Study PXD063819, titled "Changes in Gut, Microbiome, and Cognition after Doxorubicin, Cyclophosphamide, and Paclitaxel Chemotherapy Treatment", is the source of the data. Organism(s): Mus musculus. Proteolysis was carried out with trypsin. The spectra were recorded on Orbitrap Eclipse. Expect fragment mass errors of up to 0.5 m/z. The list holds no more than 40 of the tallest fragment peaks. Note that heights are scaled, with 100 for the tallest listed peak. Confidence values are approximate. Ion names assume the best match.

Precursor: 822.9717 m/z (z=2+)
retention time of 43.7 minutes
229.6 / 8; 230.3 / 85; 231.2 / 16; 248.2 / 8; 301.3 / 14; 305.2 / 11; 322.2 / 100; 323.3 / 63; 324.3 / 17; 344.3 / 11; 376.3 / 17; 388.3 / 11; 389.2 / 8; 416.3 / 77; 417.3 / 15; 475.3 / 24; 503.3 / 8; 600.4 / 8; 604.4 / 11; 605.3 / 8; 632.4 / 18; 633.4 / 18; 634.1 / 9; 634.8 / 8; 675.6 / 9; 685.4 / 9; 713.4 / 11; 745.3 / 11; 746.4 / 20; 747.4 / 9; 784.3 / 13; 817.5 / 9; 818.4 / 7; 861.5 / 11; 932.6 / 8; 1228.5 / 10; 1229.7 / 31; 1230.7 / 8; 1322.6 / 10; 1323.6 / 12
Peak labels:
| m/z | ion |
|---|---|
| 376.3 | y1 |
| 475.3 | y2 |
| 604.4 | y3 |
| 861.5 | y5 |
| 932.6 | y6 |
| 1229.7 | y9 |
| 301.3 | b1 |
| 416.3 | b2 |
| 600.4 | b4 |
| 713.4 | b5 |
| 784.3 | b6 |
| 388.3 | a2 |
| 685.4 | a5 |
| 417.3 | b2 isotope |
| 1230.7 | y9 isotope |
Assignment: (+229.16)-ADPSLAWAEVK(+229.16) (prob. 99%)
Modifications: a TMT 6/10/11-plex tag on the N-terminus and a TMT 6/10/11-plex tag on K11; Elemental formula: C70[13C]8H123N15[15N]2O21; Theoretical neutral mass: 1643.9289 Da; Cleavages seen: 8 of 10; Protein: N-acetylated-alpha-linked acidic dipeptidase 2 (Naalad2, Q9CZR2); Taxon: Mus musculus; Precursor neutral mass: 1643.929 Da